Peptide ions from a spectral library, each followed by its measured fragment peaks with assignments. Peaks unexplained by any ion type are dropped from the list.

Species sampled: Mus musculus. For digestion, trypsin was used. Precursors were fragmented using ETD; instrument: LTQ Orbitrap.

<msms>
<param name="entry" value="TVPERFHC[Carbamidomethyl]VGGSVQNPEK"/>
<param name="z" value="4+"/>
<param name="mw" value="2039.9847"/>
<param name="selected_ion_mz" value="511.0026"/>
<masses>131.094 147.113 260.136 315.202 442.740 444.245 471.232 499.754 522.755 572.289 599.290 600.345 600.800 615.309 629.310 641.979 648.299 698.358 721.833 722.361 747.414 785.390 786.390 799.883 842.411 864.404 884.473 891.937 899.432 915.452 956.459 962.465 1044.503 1257.614 1296.598 1443.711 1571.771 1599.766 1728.809</masses>
<heights>15 5 15 34 11 34 74 4 11 10 19 7 11 4 26 10 12 11 6 26 15 22 100 30 9 41 8 17 7 5 46 3 6 3 6 3 5 9 10</heights>
<ion>"z1+" "y1+" "z2+" "c3+" "c7++" "c4+" "z4+" "z10++" "c8++" "c9++" "z5+" "c5+" "c10++" "y5+" "c11++" "z17+++" "z12++" "z6+" "z13++" "c13++" "c6+" "z7+" "c14++" "z14++" "z8+" "z15++" "c7+" "c16++" "z9+" "y9+" "c17++" "z17++" "c8+" "c11+" "z12+H+" "c13+" "c14+" "z14+H+" "z15+H+"</ion>
</msms>
Confidence: confident, 99%

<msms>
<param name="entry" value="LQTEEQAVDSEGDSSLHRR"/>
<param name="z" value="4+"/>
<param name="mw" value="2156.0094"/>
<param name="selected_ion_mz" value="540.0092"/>
<masses>131.118 159.100 259.176 315.201 360.224 370.207 427.721 456.232 489.266 520.753 564.269 618.309 621.782 676.643 746.367 770.864 835.385 899.907 916.473 922.418 950.430 950.932 1000.468 1014.458 1014.961 1031.499 1041.506 1118.531 1128.538 1247.573 1304.597 1413.667 1414.673 1419.622 1541.728 1669.763 1670.771 1799.813 1900.861</masses>
<heights>10 30 27 75 75 27 20 23 84 98 24 61 22 19 43 67 100 82 15 90 30 39 64 26 46 24 31 75 7 14 19 11 13 24 19 8 27 28 8</heights>
<ion>"c1+" "z1+" "c2+" "z2+" "c3+" "z6++" "z7++" "z8++" "c4+" "z9++" "z10++" "c5+" "z11++" "z18+++" "c6+" "z14++" "z15++" "z16++" "c8+" "c17++" "z17++" "z17++ isotope" "c18++" "z18++" "z18++ isotope" "c9+" "z9+H+" "c10+" "z10+H+" "c11+" "c12+" "z13+H+" "z13+H+ isotope" "c13+" "z14+H+" "z15+" "z15+H+" "z16+H+" "z17+H+"</ion>
</msms>
Confidence: confident, 99%

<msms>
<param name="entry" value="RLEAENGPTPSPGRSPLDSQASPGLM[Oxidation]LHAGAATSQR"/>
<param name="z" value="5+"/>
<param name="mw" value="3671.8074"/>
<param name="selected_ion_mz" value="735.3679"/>
<masses>159.100 174.135 287.219 374.190 416.261 475.238 487.298 546.275 616.340 617.312 656.830 730.383 740.386 784.391 864.761 884.456 888.970 891.937 946.482 949.450 982.152 989.999 1019.842 1020.172 1063.182 1082.558 1086.859 1087.194 1098.034 1100.882 1172.580 1181.592 1182.091 1323.662</masses>
<heights>43 22 27 17 38 18 20 20 75 42 23 36 39 20 15 16 32 27 26 24 25 19 42 100 19 23 20 45 37 19 54 19 48 18</heights>
<ion>"z1+" "c1+" "c2+" "z3+" "c3+" "z4+" "c4+" "z5+" "c5+" "z6+" "z13++" "c6+" "c14++" "z16++" "z26+++" "c8+" "c17++" "z18++" "c18++" "z19++" "z30+++" "c19++" "c30+++" "z31+++" "z32+++" "c10+" "z33+++" "z33+++ isotope" "z22++" "c33+++" "c35+++" "c23++" "c23++ isotope" "c13+"</ion>
</msms>
Confidence: confident, 99%